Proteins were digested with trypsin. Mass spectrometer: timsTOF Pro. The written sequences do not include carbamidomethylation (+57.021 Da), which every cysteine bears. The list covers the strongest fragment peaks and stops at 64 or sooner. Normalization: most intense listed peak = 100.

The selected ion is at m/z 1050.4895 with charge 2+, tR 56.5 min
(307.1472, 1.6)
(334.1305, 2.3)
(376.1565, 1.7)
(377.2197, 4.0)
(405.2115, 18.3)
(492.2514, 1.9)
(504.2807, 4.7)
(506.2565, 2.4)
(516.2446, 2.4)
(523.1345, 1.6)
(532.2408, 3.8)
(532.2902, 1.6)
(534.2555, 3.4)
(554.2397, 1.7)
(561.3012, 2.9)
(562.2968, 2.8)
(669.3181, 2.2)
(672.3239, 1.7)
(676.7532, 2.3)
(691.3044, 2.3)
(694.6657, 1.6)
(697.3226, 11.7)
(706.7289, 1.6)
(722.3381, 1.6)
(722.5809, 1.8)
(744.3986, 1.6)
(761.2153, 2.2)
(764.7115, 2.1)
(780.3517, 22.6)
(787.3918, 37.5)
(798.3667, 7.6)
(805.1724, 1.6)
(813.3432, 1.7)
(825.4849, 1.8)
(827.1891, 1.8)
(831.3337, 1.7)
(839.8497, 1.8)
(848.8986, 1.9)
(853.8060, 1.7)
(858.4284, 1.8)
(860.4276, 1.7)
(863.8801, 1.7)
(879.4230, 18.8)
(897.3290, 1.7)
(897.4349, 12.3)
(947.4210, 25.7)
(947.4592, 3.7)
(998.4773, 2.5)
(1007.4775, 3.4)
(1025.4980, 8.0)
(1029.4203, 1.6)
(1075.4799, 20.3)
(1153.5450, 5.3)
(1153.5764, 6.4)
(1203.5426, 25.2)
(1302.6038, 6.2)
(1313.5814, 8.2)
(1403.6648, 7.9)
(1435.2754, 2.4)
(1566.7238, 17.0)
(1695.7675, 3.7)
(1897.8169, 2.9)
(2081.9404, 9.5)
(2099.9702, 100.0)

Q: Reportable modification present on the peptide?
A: No, none to report.

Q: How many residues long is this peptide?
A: 18 residues long.

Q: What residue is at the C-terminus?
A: Arginine, symbol R.

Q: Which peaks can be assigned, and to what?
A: y4 at 504.2807 | y5 +G at 561.3012 | y7 +PE at 787.3918 | y8 +C at 947.4210 | y9 +Q at 1075.4799 | y10 +Q at 1203.5426 | y11 +V at 1302.6038 | y12 +T at 1403.6648 | y13 +Y at 1566.7238 | b4 at 405.2115 | b5 +E at 534.2555 | b6 +Y at 697.3226 | b7 +T at 798.3667 | b8 +V at 897.4349 | b9 +Q at 1025.4980 | b10 +Q at 1153.5450 | b11 +C at 1313.5814 | b15 at 1695.7675 | y6-18 at 672.3239 | b5-18 at 516.2446 | b7-18 at 780.3517 | b8-18 at 879.4230 | b9-18 at 1007.4775 | a4 at 377.2197 | p at 2099.9702

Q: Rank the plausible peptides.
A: ASFVEYTVQQCPEGVTER
Assignment confidence: 99%

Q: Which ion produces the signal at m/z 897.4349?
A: The identity of the m/z 897.4349 peak is b8: the first 8 residues (ASFVEYTV), charge 1+.

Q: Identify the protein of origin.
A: Si:ch211-262h13.5 (si:ch211-262h13.5, A0A8D0AD18, Sander lucioperca), residues 206 to 223.